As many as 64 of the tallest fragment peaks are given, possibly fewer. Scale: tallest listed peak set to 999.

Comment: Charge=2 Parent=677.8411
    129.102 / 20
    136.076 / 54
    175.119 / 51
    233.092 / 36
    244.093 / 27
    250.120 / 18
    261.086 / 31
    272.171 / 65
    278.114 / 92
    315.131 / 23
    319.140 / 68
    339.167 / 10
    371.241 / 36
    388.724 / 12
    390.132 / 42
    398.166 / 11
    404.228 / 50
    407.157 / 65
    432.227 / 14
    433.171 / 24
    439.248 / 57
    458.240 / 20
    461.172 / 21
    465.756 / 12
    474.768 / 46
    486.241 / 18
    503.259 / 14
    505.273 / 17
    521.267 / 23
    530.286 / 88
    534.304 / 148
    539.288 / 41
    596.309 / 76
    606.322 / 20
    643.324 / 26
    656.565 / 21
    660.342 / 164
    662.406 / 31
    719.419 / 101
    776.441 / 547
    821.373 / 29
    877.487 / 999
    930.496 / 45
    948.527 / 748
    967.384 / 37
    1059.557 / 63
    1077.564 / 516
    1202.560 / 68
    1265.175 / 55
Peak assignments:
y1	175.119
y2	272.171
y3	371.241
y4	534.304
y6	719.419
y7	776.441
y7 2+	388.724
y8	877.487
y8 2+	439.248
y9	948.527
y9 2+	474.768
y10	1077.564
y10 2+	539.288
y11 2+	596.309
b2	278.114
b3	407.157
b8	821.373
y10-H2O	1059.557
y10-H2O 2+	530.286
b2-NH3	261.086
b3-NH3	390.132
b4-NH3	461.172
a2	250.120
int. NE	244.093
int. NEA	315.131
imm Y	136.076
Candidate: YNEATGGKYVPR
ID confidence: confident, 99%
Other possibilities: none
Mods: none
Molecular formula: C60H91N17O19
Intensity explained: 83%
Precursor neutral mass: 1353.668 Da
Residues the ladder does not order: G7-K8

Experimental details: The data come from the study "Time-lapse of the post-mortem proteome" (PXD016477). In terms of species, the sample is from Mus musculus. This study follows the proteome of the mouse mandible (dentary) through post-mortem time to see which cellular pathways persist or change after death. Dentaries from adult male mice kept at 21 °C after death were collected at 1, 3, 6, 24, 96, 168 and 720 h post-mortem, with three or four dentaries per time point, and compared by label-free spectral counting. The sample: strain: CBB6F1; material: mandible (dentary); genotype: wild type; treatment: post-mortem at 21 °C; time: 24 h post-mortem. enzyme=trypsin. The mass spectrometer was Q Exactive.